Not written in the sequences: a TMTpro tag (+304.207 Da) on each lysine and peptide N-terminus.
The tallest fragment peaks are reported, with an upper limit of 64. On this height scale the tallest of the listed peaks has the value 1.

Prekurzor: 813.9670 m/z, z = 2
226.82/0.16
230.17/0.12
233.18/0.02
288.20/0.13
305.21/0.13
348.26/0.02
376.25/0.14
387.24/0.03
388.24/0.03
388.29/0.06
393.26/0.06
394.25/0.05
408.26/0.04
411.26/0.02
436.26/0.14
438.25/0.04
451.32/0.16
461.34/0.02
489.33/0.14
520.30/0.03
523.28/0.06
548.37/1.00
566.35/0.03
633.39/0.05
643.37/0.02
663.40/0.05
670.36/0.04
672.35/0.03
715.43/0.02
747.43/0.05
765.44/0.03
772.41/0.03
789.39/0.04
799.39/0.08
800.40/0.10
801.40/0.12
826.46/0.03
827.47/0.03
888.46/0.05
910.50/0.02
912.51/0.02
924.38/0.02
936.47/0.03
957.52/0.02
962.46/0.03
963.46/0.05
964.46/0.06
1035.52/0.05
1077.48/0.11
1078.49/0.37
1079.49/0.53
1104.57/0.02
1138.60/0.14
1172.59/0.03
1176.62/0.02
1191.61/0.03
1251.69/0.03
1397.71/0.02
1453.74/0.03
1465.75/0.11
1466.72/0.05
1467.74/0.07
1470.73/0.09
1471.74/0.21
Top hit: ALPEFAQDK
ID confidence: strong, 90%
Modified residues: only the fixed ones
Chemical formula: C62[13C]14H121N13[15N]4O21
Theoretical neutral mass: 1625.9274 Da
Error: -4.9 ppm
Explained intensity: 17%
Backbone bonds with an ion: 6 of 8
Explained peaks:
226.82/0.16 ?
230.17/0.12 ?
233.18/0.02 ?
288.20/0.13 ?
305.21/0.13 tag ion
348.26/0.02 a1
376.25/0.14 b1
387.24/0.03 ?
388.24/0.03 ?
388.29/0.06 ?
393.26/0.06 ?
394.25/0.05 ?
408.26/0.04 ?
411.26/0.02 ?
436.26/0.14 ?
438.25/0.04 ?
451.32/0.16 y1
461.34/0.02 a2
489.33/0.14 b2
520.30/0.03 ?
523.28/0.06 ?
548.37/1.00 ?
566.35/0.03 y2
633.39/0.05 ?
643.37/0.02 ?
663.40/0.05 ?
670.36/0.04 ?
672.35/0.03 ?
715.43/0.02 b4
747.43/0.05 y4-H2O
765.44/0.03 y4
772.41/0.03 ?
789.39/0.04 ?
799.39/0.08 ?
800.40/0.10 ?
801.40/0.12 ?
826.46/0.03 ?
827.47/0.03 ?
888.46/0.05 ?
910.50/0.02 ?
912.51/0.02 y5
924.38/0.02 ?
936.47/0.03 ?
957.52/0.02 ?
962.46/0.03 ?
963.46/0.05 ?
964.46/0.06 ?
1035.52/0.05 ?
1077.48/0.11 ?
1078.49/0.37 ?
1079.49/0.53 ?
1104.57/0.02 ?
1138.60/0.14 y7
1172.59/0.03 ?
1176.62/0.02 b8
1191.61/0.03 ?
1251.69/0.03 y8
1397.71/0.02 ?
1453.74/0.03 ?
1465.75/0.11 ?
1466.72/0.05 ?
1467.74/0.07 ?
1470.73/0.09 ?
1471.74/0.21 ?
Likely also present: TNLNYQQTHFVMSAPDIR (3+, m/z 813.75): y2 288.20, b2 520.30, b3 633.39, y7 789.39, y8 888.46, b5 910.50, y10 1172.59

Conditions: The peptides come from proteins digested with trypsin. Instrument for these spectra: Orbitrap Fusion Lumos.